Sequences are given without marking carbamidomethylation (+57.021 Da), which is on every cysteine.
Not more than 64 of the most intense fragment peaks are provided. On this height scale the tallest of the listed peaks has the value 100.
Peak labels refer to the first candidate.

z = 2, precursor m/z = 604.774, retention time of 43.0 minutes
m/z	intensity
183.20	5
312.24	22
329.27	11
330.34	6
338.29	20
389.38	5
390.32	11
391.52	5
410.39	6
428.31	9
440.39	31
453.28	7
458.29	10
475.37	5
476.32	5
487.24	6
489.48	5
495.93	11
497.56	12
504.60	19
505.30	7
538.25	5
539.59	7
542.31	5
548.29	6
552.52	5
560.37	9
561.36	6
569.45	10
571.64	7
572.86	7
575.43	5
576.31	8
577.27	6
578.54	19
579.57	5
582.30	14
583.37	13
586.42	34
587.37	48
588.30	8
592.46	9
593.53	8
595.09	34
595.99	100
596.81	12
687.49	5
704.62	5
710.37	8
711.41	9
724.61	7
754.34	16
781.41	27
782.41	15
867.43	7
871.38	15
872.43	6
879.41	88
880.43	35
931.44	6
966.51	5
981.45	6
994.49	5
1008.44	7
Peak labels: 338.29: y2 | 453.28: y3 | 582.30: y4 | 711.41: y5 | 782.41: y6 | 879.41: y7 | 440.39: y7^2 | 1008.44: y8 | 548.29: y9^2 | 871.38: b8 | 495.93: y8-H2O^2 | 183.20: b2-H2O | 312.24: b3-H2O | 595.99: precursor-H2O^2 | 872.43: b8 isotope | 880.43: y7 isotope
Suggested sequence: LSEPAEEDYR
Confidence: 0.99
PTMs: none
Elemental formula: C51H77N13O21
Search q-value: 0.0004
Observed mass: 1207.533 Da

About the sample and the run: The sample was taken from Magallana gigas. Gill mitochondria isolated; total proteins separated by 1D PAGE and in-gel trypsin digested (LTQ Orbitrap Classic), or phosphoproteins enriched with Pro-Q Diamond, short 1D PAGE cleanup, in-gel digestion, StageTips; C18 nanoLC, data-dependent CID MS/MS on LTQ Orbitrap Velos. The peptides result from digestion with trypsin. Peptide fragmentation: CID. Fragment m/z values are accurate only to about 0.5.